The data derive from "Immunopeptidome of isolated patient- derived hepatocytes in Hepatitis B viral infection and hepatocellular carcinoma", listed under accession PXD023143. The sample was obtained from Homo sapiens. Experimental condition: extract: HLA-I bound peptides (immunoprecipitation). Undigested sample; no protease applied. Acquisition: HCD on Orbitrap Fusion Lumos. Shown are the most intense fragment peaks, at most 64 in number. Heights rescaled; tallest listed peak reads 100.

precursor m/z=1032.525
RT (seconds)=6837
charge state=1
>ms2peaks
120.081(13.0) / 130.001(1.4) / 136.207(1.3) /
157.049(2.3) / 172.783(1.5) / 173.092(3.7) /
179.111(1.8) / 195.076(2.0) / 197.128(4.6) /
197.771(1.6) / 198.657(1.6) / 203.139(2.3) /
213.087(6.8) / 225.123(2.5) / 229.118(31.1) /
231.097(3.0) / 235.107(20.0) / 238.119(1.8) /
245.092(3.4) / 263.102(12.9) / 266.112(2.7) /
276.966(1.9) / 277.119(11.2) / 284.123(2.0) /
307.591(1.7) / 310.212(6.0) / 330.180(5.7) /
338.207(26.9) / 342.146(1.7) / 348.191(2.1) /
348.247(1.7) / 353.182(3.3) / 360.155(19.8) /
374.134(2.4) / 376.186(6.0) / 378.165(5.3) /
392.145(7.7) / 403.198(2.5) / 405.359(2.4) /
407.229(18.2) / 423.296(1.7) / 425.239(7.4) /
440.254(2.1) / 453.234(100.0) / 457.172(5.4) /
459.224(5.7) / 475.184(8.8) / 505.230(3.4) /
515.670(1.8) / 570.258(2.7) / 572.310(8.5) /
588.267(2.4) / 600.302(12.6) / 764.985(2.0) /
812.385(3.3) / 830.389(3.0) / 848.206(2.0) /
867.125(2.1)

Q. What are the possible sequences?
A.
1. [-17.0265]-QILDFETAL - 0.99

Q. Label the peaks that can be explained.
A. 120.081 = imm(F); 173.092 = internal TA; 197.128 = a2; 203.139 = y2; 213.087 = internal ET-H2O; 225.123 = b2; 229.118 = internal LD; 231.097 = internal ET; 235.107 = internal DF-CO; 263.102 = internal DF; 277.119 = internal FE; 310.212 = a3; 338.207 = b3; 360.155 = internal FET-H2O; 374.134 = internal DFE-H2O; 376.186 = internal LDF; 378.165 = internal FET; 392.145 = internal DFE; 425.239 = a4; 453.234 = b4; 505.230 = internal LDFE; 572.310 = a5; 600.302 = b5; 812.385 = b7-H2O; 830.389 = b7

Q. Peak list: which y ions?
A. y2.

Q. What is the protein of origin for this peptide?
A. Endothelin-converting enzyme 1 (ECE1, P42892), residues 306 to 314.

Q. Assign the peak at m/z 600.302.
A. At m/z 600.302 the ion is b5, which denotes the first 5 residues (QILDF), charge 1+.

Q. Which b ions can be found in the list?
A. b2, b3, b4, b5 and b7.